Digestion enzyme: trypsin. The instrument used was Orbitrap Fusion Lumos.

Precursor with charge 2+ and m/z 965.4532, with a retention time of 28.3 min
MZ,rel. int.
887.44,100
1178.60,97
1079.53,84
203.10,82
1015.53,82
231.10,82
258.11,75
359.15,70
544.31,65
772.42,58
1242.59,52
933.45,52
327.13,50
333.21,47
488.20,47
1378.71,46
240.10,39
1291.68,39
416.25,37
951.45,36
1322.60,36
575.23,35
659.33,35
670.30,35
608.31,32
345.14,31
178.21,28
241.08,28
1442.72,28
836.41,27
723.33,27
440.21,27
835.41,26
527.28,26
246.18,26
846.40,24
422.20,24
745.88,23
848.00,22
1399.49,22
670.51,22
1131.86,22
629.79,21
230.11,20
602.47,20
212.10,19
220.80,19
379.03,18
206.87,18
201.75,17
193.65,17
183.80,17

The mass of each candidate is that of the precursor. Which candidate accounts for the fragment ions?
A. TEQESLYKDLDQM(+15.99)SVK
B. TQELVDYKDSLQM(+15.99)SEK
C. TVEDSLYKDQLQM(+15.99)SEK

A (TEQESLYKDLDQM(+15.99)SVK).

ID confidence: 0.99
Peak identities:
  887.44 y(8)-CH4SO
  1178.60 y(10)-CH4SO
  1079.53 y(9)
  203.10 a(2)
  1015.53 y(9)-CH4SO
  231.10 b(2)
  359.15 b(3)
  544.31 y(5)-CH4SO
  772.42 y(7)-CH4SO
  1242.59 y(10)
  933.45 p-CH4SO 2+
  327.13 int. QES-H2O
  333.21 y(3)
  488.20 b(4)
  1378.71 y(12)-CH4SO
  1291.68 y(11)-CH4SO
  416.25 y(4)-CH4SO
  951.45 y(8)
  1322.60 b(11)
  575.23 b(5)
  659.33 y(6)-CH4SO
  670.30 b(6)-H2O
  608.31 y(5)
  345.14 int. QES
  1442.72 y(12)
  836.41 y(7)
  723.33 y(6)
  246.18 y(2)